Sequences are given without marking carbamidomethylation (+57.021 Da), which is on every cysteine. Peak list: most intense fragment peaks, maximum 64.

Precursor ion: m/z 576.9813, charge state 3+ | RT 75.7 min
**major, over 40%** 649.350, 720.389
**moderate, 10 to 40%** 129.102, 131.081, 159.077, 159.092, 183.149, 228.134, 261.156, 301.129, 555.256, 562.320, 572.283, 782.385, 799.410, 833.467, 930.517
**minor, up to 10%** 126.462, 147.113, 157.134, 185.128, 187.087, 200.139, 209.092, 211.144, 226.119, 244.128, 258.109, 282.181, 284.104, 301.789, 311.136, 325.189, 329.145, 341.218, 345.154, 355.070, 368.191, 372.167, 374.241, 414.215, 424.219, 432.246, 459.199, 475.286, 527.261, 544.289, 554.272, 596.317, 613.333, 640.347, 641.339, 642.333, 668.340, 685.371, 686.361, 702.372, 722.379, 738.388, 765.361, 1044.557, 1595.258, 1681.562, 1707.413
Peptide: SAWNLINPLASSTINK
Confidence: confident
Modified residues: none; Molecular formula: C77H125N21O24; Monoisotopic mass: 1727.9206 Da; Precursor mass error: +0.8 ppm; Matched intensity: 85%; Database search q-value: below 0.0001; Protein: Endocytosis protein 3 (SMACR_01000, A0A8S8ZLS1); Location: 177-192; Protein's organism: Sordaria macrospora; Order not shown by the fragments: S1-A2
Peak labels:
y1 +K: 147.113
y2 +N: 261.156
y2^2: 131.081
y3 +I: 374.241
y4 +T: 475.286
y5 +S: 562.320
y6 +S: 649.350
y7 +A: 720.389
y8 +L: 833.467
y9 +P: 930.517
y10 +N: 1044.557
b2 +SA: 159.077
b3 +W: 345.154
b4 +N: 459.199
b5 +L: 572.283
b6 +I: 685.371
b7 +N: 799.410
y1-18: 129.102
y2-17: 244.128
y7-18: 702.372
b5-18: 554.272
b5-17: 555.256
b6-17: 668.340
b7-17: 782.385
a5: 544.289
LA-28 internal: 157.134
PL-28 internal: 183.149
LA internal: 185.128
NL-28 internal: 200.139
PL internal: 211.144
NL internal: 228.134
PLA internal: 282.181
WN internal: 301.129
INP internal: 325.189
NLI internal: 341.218
AWN internal: 372.167
WNL internal: 414.215
immonium W: 159.092

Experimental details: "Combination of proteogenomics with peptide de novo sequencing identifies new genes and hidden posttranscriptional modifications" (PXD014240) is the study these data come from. The material is from Sordaria macrospora. Recorded for this sample: strain: R19027 (wild type); genotype: wild type; genome: PRJNA391581; material: mycelium; time: 7 days; medium: BMM liquid medium; method: trypsin digestion, pH 8. Proteolytic enzyme: trypsin.